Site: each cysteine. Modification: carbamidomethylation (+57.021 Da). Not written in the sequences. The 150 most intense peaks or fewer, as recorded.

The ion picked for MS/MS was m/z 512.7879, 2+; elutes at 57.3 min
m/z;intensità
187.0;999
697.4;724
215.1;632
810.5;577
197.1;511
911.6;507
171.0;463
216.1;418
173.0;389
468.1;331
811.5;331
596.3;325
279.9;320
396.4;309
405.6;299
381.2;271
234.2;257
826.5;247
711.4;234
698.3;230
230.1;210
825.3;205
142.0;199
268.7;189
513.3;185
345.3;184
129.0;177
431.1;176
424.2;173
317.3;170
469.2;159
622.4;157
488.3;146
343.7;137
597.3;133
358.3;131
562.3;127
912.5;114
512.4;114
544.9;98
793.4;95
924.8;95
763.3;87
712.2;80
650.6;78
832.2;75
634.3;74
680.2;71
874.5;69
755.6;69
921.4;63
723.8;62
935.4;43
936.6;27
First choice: ITLTQSFSK
Conf.: confident, 99%
Modified residues: none
Precursor error: +1.2 ppm
Explained intensity: 50%
Bonds covered: 7 of 8
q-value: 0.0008
Protein match: Disco-interacting protein 2 homolog A isoform X1 (dip2a, A0A8M3AVP4)
Position in protein: 1306-1314
Taxon: Danio rerio
Assignments: 129.0 y1-H2O, 187.0 a2, 197.1 b2-H2O, 215.1 b2, 234.2 y2, 381.2 y3, 468.1 y4, 596.3 y5, 597.3 y5 isotope, 680.2 y6-NH3, 697.4 y6, 698.3 y6 isotope, 793.4 y7-NH3, 810.5 y7, 811.5 y7 isotope, 911.6 y8, 912.5 y8 isotope

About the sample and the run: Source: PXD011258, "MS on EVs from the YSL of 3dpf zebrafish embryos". The material is from Danio rerio. enzyme=trypsin. Spectra were recorded on LTQ Orbitrap using HCD fragmentation. The fragment scans are low resolution (about ±0.5 m/z).